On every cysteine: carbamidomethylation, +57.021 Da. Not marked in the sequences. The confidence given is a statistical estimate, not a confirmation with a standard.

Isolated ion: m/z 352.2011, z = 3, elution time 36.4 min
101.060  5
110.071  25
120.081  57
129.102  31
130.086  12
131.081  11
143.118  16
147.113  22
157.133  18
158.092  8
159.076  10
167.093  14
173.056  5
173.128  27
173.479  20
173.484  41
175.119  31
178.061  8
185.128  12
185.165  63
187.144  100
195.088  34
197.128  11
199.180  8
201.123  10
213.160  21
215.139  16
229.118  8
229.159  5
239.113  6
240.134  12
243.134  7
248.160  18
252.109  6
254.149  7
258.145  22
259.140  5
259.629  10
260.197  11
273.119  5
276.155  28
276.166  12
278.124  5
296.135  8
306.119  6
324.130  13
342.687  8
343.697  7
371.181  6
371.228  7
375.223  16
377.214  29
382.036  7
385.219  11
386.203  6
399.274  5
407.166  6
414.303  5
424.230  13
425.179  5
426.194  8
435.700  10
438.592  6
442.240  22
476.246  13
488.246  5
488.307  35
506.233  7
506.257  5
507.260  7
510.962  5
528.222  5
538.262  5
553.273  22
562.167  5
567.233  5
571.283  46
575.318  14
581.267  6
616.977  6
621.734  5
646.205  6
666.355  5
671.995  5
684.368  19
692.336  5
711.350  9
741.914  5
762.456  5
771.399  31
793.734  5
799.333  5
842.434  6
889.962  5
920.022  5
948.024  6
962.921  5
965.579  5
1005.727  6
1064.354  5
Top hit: VLASLEGHTK
Confidence in the match: 99%
Modified residues: none
Calculated mass: 1053.5819 Da
Precursor mass error: -0.4 ppm
Share of listed intensity explained: 32%
Cleavages seen: 8 of 9
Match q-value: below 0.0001
Protein's organism: Chlamydomonas reinhardtii
Precursor neutral mass: 1053.581 Da
Fragment matches: {"imm(H)": 110.071, "y1-H2O": 129.102, "y1-NH3": 130.086, "y1": 147.113, "a2": 185.165, "b2": 213.160, "y2": 248.160, "internal GHT-H2O": 278.124, "internal GHT": 296.135, "internal EGH-H2O": 306.119, "internal EGH": 324.130, "y6++": 342.687, "b4": 371.228, "y3": 385.219, "y7++": 386.203, "y4-H2O": 424.230, "internal EGHT": 425.179, "y4": 442.240, "y5-H2O": 553.273, "y5": 571.283, "y6-H2O": 666.355, "y6": 684.368, "y7": 771.399, "y8": 842.434}

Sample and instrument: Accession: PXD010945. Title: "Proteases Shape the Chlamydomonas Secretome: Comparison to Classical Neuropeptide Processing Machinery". The sample originates from Chlamydomonas reinhardtii. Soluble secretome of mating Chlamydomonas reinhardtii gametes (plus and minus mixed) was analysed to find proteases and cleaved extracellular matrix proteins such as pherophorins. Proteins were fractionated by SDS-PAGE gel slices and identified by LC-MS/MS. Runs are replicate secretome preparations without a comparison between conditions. Experimental condition: material: soluble secretome of mating gametes; extract: SDS-PAGE gel slice, tryptic digest. Cleaved with trypsin. Instrument: Orbitrap Fusion; fragmentation: HCD.